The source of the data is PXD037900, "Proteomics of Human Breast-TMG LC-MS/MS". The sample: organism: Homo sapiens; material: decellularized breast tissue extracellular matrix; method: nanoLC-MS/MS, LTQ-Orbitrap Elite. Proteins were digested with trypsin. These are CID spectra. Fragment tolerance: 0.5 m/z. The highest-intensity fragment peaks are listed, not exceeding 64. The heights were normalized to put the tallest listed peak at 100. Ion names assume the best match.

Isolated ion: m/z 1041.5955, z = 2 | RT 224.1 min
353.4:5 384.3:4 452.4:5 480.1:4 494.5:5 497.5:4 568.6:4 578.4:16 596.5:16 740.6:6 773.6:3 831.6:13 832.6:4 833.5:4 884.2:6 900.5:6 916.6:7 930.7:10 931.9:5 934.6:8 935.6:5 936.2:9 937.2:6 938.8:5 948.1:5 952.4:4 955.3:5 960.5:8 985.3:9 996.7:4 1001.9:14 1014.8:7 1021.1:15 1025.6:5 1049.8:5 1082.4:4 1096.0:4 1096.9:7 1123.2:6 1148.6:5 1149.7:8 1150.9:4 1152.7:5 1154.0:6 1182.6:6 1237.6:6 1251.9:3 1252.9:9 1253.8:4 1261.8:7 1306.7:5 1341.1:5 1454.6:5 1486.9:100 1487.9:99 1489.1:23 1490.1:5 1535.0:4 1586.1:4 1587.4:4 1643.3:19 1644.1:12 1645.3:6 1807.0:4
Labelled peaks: {"b6": 497.5, "a7": 568.6, "b7-H2O": 578.4, "b7": 596.5, "y8": 831.6, "y8 iso1": 832.6, "b10-H2O": 916.6, "y9": 930.7, "b10": 934.6, "y20²⁺": 985.3, "y10": 1001.9, "y11": 1148.6, "b12": 1152.7, "b13": 1251.9, "y12": 1261.8, "y14": 1486.9, "y14 iso1": 1487.9, "b16-NH3": 1535.0, "y15": 1586.1, "y16": 1643.3}
Suggested sequence: IVAGVGVPQIFAVSNVAEALK
ID confidence: secure
Runners-up: none close
Matched intensity: 57%; Measured neutral mass: 2081.176 Da